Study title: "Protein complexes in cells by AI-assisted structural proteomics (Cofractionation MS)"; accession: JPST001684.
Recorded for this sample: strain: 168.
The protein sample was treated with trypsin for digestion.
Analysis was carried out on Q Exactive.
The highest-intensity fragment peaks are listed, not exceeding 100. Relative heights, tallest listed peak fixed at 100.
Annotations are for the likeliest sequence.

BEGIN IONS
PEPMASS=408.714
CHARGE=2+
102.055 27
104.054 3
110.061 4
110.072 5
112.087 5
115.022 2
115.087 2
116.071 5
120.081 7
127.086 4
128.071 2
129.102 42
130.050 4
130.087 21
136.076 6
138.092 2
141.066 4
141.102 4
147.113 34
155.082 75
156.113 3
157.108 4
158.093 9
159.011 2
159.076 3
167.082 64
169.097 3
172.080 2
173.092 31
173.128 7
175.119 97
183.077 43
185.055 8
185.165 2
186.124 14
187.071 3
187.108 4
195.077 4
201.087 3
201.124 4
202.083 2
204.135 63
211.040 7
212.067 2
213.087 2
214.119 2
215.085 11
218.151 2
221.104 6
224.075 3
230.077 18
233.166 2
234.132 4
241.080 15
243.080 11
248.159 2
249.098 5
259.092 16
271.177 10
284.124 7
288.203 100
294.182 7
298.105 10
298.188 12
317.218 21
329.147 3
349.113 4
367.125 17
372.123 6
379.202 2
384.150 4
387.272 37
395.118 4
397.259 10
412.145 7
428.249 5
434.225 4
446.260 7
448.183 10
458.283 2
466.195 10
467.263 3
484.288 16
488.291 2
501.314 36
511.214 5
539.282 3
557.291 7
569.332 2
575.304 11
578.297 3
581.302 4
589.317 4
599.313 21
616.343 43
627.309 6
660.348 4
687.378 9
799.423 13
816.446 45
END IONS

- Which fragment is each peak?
  a1+: 102.06
imm. R-NH3: 112.09
y1-H2O+: 157.11
y1-NH3+: 158.09
a2+: 173.09
y1+: 175.12
b2-H2O+: 183.08
b2+: 201.09
y2-NH3+: 271.18
y2+: 288.20
b3-H2O+: 298.11
int. DNV: 329.15
y3+: 387.27
b4-H2O+: 412.15
y4-NH3+: 484.29
y4+: 501.31
b5-H2O+: 511.21
y5-NH3+: 599.31
y5+: 616.34
y6+: 687.38

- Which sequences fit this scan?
  * EADNVLR (very strong, 99%)

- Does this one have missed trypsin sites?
  Zero.

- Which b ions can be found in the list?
  b2.

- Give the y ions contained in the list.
  y1, y2, y3, y4, y5 and y6.